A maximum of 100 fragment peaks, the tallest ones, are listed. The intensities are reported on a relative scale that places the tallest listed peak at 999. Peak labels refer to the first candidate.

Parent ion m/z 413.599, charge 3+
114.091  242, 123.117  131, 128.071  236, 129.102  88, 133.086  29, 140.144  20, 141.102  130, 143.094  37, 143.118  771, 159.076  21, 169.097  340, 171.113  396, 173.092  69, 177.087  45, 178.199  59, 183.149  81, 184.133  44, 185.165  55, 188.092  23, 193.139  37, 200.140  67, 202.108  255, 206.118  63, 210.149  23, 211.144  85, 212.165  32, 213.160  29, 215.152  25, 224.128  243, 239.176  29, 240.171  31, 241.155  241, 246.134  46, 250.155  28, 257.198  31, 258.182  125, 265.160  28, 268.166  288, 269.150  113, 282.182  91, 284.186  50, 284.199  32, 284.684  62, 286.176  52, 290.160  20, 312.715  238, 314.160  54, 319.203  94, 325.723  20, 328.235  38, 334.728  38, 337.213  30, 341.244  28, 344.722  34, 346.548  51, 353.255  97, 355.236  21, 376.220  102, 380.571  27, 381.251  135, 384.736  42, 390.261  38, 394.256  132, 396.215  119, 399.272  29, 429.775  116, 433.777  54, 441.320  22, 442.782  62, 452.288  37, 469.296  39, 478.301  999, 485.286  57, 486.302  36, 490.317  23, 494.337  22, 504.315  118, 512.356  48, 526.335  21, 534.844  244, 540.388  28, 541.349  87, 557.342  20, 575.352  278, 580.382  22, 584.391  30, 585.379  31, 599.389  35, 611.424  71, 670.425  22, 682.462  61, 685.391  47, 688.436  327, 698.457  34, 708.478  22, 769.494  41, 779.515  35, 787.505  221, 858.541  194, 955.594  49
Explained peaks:
177.087 → y2
376.220 → y4
504.315 → y5
575.352 → y6
688.436 → y7
344.722 → y7++
787.505 → y8
394.256 → y8++
858.541 → y9
429.775 → y9++
955.594 → y10
478.301 → y10++
319.203 → y10+++
534.844 → y11++
171.113 → b2
284.199 → b3
381.251 → b4
452.288 → b5
159.076 → y2-H2O
486.302 → y5-H2O
557.342 → y6-H2O
670.425 → y7-H2O
769.494 → y8-H2O
469.296 → y10-H2O++
526.335 → y11-NH3++
143.118 → a2
353.255 → a4
141.102 → internal PA-CO
169.097 → internal PA
183.149 → internal LP-CO
185.165 → internal VL-CO
200.140 → internal AK
211.144 → internal LP
213.160 → internal VL
257.198 → internal KK
268.166 → internal PAV
282.182 → internal LPA
328.235 → internal AKK
355.236 → internal AVIA
399.272 → internal AKKA
441.320 → internal IAKK
580.382 → internal PAVIAK
Top hit: AVLPAVIAKKASA
Confidence: confident
Chemical formula: C57H103N15O15
Matched intensity: 60%
Bonds covered: 9 of 12
Source protein: AAA+ ATPase domain-containing protein (LOC112289611, A0A2K1JRS8)
Residues: 79-91
Observed mass: 1237.775 Da
Order taken from the database: A1-V2, K10-A11, S12-A13

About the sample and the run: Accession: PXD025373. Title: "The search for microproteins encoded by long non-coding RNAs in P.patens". Derived from Physcomitrium patens. Sample details: material: gametophore; extract: endogenous peptides. Note that the peptides were measured with no protease digestion. Fragmentation was carried out by HCD, with Q Exactive HF as the instrument.